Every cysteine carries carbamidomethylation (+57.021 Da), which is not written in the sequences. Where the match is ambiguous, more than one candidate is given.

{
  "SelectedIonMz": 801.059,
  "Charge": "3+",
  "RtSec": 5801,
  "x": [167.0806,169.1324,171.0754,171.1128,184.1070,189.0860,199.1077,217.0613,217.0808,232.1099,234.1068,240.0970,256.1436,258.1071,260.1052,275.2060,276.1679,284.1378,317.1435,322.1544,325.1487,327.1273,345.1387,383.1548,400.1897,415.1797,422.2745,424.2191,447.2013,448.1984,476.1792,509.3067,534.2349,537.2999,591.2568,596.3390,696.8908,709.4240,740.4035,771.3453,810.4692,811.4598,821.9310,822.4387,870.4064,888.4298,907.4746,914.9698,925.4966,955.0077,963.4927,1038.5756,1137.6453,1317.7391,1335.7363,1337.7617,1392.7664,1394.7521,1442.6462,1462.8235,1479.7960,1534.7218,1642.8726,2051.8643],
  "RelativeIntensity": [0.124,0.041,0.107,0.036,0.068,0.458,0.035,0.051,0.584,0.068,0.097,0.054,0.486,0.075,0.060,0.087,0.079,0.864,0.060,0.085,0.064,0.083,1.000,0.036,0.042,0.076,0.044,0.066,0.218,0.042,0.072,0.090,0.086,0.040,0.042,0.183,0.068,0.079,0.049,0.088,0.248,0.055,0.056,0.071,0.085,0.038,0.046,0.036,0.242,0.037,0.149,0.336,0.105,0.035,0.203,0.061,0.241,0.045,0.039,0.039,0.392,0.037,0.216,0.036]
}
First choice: SEQMPWYSGPTVLDTLSSFKK [99%]
Modified residues: none
Bond coverage: 17 of 20
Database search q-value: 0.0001
Source protein: sulfate adenylyltransferase (cysNC, A0A0K2G723)
Order taken from the database: S1-E2, P10-T11
Peak annotations: 345.14 [b(3)+] | 284.14 [int(PW)] | 217.08 [b(2)+] | 256.14 [int(PW-CO)] | 189.09 [a(2)+] | 1479.80 [y(14)+] | 1038.58 [y(9)+] | 810.47 [y(7)+] | 925.50 [y(8)+] | 1392.77 [y(13)+] | 447.20 [int(PWY)] | 1642.87 [y(15)+] | 1335.74 [y(12)+] | 596.34 [y(5)+] | 963.49 [y(17)++] | 1137.65 [y(10)+] | 509.31 [y(4)+] | 275.21 [y(2)+] | 534.23 [int(PWYS)] | 327.13 [b(3)-H2O+] | 709.42 [y(6)+] | 276.17 [int(FK)] | 415.18 [int(MPW)] | 258.11 [int(EQ)] | 476.18 [b(4)+] | 822.44 [y(15)++ 13C] | 232.11 [int(QM-CO)] | 696.89 [y(13)++] | 317.14 [a(3)+] | 260.11 [int(QM)] | 821.93 [y(15)++] | 240.10 [int(EQ-H2O)] | 740.40 [y(14)++] | 907.47 [y(8)-H2O+] | 422.27 [y(3)+] | 591.26 [int(PWYSG)] | 171.11 [int(PT-CO)] | 914.97 [y(16)++] | 1317.74 [y(12)-H2O+] | 199.11 [int(PT)]

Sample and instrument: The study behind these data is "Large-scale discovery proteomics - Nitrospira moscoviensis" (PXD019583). The biological source of the sample is Nitrospira moscoviensis. Sample details: run type: fraction series; strain: M-1; genome: NZ_CP011801.1; material: cells; medium: NOB mineral salts medium with nitrite; setting: membrane bioreactor, steady state; extract: soluble protein fraction, high pH reversed-phase fractionated; fraction: high pH fraction 7. The protease used was trypsin. MS instrument: Q Exactive.